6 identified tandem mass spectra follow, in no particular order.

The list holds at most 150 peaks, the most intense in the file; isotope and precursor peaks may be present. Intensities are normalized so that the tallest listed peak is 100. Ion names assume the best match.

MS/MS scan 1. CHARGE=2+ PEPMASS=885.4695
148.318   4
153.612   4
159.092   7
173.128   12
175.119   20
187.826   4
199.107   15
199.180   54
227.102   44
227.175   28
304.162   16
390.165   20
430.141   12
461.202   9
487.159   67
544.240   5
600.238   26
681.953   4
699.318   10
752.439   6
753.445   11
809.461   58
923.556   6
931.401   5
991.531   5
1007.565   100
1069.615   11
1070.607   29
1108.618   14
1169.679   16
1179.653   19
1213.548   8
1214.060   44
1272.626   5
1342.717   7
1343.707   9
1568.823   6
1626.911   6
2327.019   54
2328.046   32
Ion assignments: 173.128: a2 | 175.119: y1 | 390.165: int. PEY | 461.202: int. PEYA | 1007.565: y8 | 1108.618: y9 | 1179.653: y10 | 1342.717: y11 | 1568.823: y13
Peptide: SLPEYATPFIQFVTR picked at isotope +1 (0.90)

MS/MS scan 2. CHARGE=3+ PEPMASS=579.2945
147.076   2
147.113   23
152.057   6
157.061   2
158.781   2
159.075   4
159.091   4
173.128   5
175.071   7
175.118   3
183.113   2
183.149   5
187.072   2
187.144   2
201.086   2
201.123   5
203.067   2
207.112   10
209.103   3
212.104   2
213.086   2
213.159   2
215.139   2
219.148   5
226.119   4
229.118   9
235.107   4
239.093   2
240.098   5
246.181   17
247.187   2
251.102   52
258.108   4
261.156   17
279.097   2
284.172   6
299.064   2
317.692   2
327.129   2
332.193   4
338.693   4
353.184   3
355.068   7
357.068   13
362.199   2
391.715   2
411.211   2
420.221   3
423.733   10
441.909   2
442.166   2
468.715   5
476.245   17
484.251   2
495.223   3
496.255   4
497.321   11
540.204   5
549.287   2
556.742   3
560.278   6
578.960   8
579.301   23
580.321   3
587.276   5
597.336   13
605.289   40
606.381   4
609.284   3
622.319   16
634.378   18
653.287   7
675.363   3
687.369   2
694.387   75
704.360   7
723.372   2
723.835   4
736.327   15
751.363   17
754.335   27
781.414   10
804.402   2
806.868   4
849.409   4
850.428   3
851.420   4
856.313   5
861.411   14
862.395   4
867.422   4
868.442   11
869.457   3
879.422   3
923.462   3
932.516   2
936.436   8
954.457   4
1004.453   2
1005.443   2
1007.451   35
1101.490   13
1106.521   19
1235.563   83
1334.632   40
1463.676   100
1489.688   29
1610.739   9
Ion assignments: 147.113: y1 | 175.071: a2 | 203.067: b2 | 284.172: y2 | 338.693: y6-H2O++ | 484.251: y4 | 540.204: b5 | 578.960: p+++ | 597.336: y5 | 653.287: b6 | 694.387: y6 | 736.327: b7-H2O | 754.335: b7 | 781.414: y7 | 849.409: b8-H2O | 851.420: y8-NH3 | 867.422: b8 | 868.442: y8 | 936.436: b9-H2O | 954.457: b9
Peptide: DSEAHLTISSPLEAHK picked at isotope +1 (0.99)

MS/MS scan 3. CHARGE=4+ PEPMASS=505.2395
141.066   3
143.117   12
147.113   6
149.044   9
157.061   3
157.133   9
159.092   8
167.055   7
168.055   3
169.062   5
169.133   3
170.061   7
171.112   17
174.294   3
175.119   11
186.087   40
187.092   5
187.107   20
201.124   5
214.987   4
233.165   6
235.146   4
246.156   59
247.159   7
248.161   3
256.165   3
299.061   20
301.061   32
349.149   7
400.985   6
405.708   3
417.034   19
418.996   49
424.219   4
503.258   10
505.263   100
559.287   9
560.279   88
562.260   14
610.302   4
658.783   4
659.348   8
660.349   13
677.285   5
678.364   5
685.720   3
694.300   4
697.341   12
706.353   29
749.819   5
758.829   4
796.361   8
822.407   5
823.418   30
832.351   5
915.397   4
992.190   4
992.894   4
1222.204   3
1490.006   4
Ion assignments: 143.117: a2 | 171.112: b2 | 175.119: y1 | 246.156: y2 | 247.159: y2 iso1 | 256.165: int. AAL | 562.260: y5 | 658.783: y11++ | 677.285: y6 | 694.300: y12++ | 749.819: y13-H2O++ | 758.829: y13++ | 832.351: y14++ | 915.397: y8
Peptide: VAALFEAYTHHTN[Deamidated]NSDAR (0.98)

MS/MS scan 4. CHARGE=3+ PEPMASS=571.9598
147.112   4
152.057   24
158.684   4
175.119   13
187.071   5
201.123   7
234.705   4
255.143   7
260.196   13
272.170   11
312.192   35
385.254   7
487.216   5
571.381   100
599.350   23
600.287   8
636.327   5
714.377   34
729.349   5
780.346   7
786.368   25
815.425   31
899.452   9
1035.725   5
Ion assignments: 175.119: y1 | 187.071: int. GE | 255.143: y2-NH3 | 272.170: y2 | 385.254: y3 | 487.216: b5 | 599.350: y5 | 600.287: b6 | 714.377: y6 | 729.349: b7 | 786.368: b8 | 815.425: y7 | 899.452: b9
Peptide: KGDGEIEGLTDS[Formyl]VLPR (0.90)

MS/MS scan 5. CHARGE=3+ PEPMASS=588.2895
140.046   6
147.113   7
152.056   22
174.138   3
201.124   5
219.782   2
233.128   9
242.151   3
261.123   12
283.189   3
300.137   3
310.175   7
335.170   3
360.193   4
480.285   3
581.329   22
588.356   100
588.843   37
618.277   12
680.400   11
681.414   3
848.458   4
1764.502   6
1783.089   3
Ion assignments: 147.113: y1 | 201.124: int. TV | 233.128: a2 | 261.123: b2 | 310.175: y2 | 360.193: b3 | 480.285: y4 | 581.329: y5 | 618.277: b5 | 680.400: y6
Peptide: PYVEEYNSTVTGLYK (0.99)

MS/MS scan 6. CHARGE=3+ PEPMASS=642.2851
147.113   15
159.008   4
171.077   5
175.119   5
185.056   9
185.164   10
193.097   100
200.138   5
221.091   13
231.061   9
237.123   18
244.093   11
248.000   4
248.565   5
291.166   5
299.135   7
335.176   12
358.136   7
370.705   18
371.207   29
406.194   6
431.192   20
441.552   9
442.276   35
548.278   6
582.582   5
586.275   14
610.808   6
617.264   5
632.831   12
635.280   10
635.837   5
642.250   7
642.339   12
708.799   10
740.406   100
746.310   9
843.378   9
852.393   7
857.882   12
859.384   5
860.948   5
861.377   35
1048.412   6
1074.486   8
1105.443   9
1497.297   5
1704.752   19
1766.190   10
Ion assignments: 147.113: y1 | 193.097: a2 | 221.091: b2 | 335.176: y3 | 358.136: int. NEN | 431.192: y8++ | 617.264: y11++ | 635.280: y6 | 746.310: y7-H2O | 843.378: y8-H2O | 852.393: y15++ | 861.377: y8 | 1105.443: y10
Peptide: GYNENIKDEPEGQDGMK picked at isotope +1 (0.90)

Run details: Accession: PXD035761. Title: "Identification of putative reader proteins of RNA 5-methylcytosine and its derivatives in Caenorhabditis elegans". organism=Caenorhabditis elegans. The peptides result from digestion with trypsin. Recorded on Q Exactive. Processing: isotope clusters collapsed and converted to charge 1; other peaks left as measured.